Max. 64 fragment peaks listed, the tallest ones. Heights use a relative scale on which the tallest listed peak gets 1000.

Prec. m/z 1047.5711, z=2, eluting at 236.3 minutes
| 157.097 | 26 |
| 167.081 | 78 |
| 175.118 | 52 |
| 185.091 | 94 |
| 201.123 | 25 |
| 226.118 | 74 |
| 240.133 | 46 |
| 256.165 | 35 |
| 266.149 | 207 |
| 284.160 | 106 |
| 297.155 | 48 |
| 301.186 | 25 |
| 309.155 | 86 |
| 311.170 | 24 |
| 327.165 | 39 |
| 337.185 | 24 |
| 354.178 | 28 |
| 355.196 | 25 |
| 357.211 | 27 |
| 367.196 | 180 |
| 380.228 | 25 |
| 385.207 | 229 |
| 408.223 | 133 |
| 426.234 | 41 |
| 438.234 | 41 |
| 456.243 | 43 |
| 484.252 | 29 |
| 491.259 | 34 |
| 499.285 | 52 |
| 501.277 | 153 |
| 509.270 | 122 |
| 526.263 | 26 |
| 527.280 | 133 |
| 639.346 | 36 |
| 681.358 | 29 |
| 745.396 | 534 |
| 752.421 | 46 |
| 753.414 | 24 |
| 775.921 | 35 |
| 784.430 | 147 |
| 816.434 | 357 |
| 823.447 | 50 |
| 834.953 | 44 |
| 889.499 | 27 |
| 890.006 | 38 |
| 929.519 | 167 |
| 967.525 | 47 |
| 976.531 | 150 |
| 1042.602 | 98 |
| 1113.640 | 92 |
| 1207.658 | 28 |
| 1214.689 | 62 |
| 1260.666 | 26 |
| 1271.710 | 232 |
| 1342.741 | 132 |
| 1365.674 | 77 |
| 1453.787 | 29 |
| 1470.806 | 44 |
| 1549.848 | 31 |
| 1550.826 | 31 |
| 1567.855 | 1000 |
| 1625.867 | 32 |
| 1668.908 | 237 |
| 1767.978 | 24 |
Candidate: AAPSVTPQAGTALLAPFPTQR (confidence 99%)
Formula: C94H152N26O28
Matched intensity: 86%
Bond coverage: 16 of 20
Protein: Host cell factor 1 (HCFC1, P51610)
Protein positions: 1395-1415
Observed mass: 2093.128 Da
Residues whose order the peaks leave open: P16-F17, P18-Q20
Peak annotations: 1567.855 (y15) | 745.396 (y6) | 816.434 (y7) | 1668.908 (y16) | 1271.710 (y12) | 385.207 (int(PSVT)) | 266.149 (int(PSV-H2O)) | 929.519 (y8) | 501.277 (y4) | 976.531 (y19++) | 784.430 (y15++) | 527.280 (b6) | 408.223 (b5-H2O) | 1342.741 (y13) | 509.270 (b6-H2O) | 284.160 (int(PSV)) | 1042.602 (y9) | 185.091 (int(PS)) | 1113.640 (y10) | 309.155 (b4-H2O) | 167.081 (int(PS-H2O)) | 226.118 (int(PQ)) | 1214.689 (y11) | 499.285 (a6) | 175.118 (y1) | 297.155 (int(PQA)) | 967.525 (y19-H2O++) | 240.133 (b3) | 834.953 (y16++) | 1470.806 (y14) | 426.234 (b5) | 327.165 (b4) | 775.921 (y15-NH3++) | 1550.826 (y15-NH3) | 1549.848 (y15-H2O) | 484.252 (y4-NH3) | 1453.787 (y14-NH3) | 354.178 (int(PQAG)) | 526.263 (int(PQAGTA)) | 157.097 (int(PS-CO)) | 355.196 (int(APSV)) | 201.123 (int(VT)) | 1767.978 (y17)

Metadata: Sample source (organism): Homo sapiens. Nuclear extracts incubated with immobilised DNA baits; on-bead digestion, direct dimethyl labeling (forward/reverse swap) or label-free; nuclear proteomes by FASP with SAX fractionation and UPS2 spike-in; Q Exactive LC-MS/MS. Experimental condition: strain: K562; treatment: none (nuclear proteome); extract: nuclear extract, FASP digest; method: label-free, SAX fractionation; fraction: SAX pH 11. Fragmentation by HCD.